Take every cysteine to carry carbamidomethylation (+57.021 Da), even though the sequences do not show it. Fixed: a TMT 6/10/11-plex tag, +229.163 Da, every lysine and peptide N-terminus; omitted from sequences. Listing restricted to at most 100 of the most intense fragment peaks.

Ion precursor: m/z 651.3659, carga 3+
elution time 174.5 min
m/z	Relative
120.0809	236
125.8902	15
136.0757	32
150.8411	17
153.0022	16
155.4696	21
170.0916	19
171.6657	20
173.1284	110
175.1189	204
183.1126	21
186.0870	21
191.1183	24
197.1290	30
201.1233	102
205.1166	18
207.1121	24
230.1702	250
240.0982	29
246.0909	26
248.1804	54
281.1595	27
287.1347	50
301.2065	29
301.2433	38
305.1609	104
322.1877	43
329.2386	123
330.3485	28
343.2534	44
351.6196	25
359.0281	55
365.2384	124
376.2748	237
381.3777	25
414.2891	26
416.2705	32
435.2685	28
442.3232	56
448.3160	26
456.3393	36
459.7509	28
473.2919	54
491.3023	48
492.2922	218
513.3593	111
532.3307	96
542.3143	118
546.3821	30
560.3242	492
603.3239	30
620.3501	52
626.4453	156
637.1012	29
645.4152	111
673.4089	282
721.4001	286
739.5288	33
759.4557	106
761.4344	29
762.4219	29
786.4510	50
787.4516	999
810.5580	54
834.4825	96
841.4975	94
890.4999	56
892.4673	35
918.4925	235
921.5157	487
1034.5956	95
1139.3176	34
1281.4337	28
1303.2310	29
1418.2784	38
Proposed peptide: VSGSINMLSLTQGLFR (prob. 0.99)
Elemental formula: C83[13C]4H147N22[15N]O25S; Calculated mass: 1951.0764 Da; Bonds covered: 15 of 15; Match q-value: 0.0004; From protein: Small ribosomal subunit protein uS5m (MRPS5, P82675); Neutral mass: 1951.076 Da; Residues whose order the peaks leave open: none
Peak labels: Imm-F = 120.0809, int SI-CO = 173.1284, y1+ = 175.1189, int SI-H2O = 183.1126, int QG = 186.0870, int SI = 201.1233, tag ion = 230.1702, int NM = 246.0909, int TQG = 287.1347, a1+ = 301.2433, y2-NH3+ = 305.1609, y2+ = 322.1877, b1+ = 329.2386, b2+ = 416.2705, y3+ = 435.2685, b3+ = 473.2919, y4+ = 492.2922, a4+ = 532.3307, b4-H2O+ = 542.3143, b4+ = 560.3242, y5-NH3+ = 603.3239, y5+ = 620.3501, a5+ = 645.4152, b5+ = 673.4089, y6+ = 721.4001, a6+ = 759.4557, b6+ = 787.4516, y7+ = 834.4825, a7+ = 890.4999, b7+ = 918.4925, y8+ = 921.5157, y9+ = 1034.5956

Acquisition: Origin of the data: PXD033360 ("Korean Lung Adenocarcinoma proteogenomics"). The sample material stems from Homo sapiens. Protease: trypsin. Acquisition details: instrument Q Exactive, fragmentation HCD.